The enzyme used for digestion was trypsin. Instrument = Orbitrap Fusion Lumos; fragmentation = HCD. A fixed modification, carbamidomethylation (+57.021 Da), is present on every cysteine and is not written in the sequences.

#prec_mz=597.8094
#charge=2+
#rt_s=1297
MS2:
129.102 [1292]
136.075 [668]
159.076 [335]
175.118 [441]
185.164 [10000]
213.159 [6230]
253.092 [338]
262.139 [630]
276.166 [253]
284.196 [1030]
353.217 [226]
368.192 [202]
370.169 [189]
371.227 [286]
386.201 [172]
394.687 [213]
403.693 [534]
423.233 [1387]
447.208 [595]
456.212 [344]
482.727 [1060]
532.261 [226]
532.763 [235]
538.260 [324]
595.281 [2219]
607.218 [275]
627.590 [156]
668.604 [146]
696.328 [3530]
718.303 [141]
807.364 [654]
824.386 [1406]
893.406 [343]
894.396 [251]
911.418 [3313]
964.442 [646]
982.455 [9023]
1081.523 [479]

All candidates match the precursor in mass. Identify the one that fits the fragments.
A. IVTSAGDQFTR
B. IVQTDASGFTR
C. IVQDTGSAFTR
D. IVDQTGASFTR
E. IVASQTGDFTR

IVASQTGDFTR, labeled E. Tally of matched b and y ions: 6 for A, 6 for B, 6 for C, 6 for D and 14 for E.

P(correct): 0.99
Assigned peaks: 159.076 -> int. AS, 175.118 -> y1, 185.164 -> a2, 213.159 -> b2, 276.166 -> y2, 284.196 -> b3, 353.217 -> b4-H2O, 371.227 -> b4, 386.201 -> int. VASQ, 403.693 -> y7-H2O^2, 423.233 -> y3, 447.208 -> y8-H2O^2, 456.212 -> y8^2, 482.727 -> y9-H2O^2, 532.261 -> y10-H2O^2, 532.763 -> y10-H2O^2+i, 538.260 -> y4, 595.281 -> y5, 696.328 -> y6, 807.364 -> y7-NH3, 824.386 -> y7, 893.406 -> y8-H2O, 894.396 -> y8-NH3, 911.418 -> y8, 964.442 -> y9-H2O, 982.455 -> y9, 1081.523 -> y10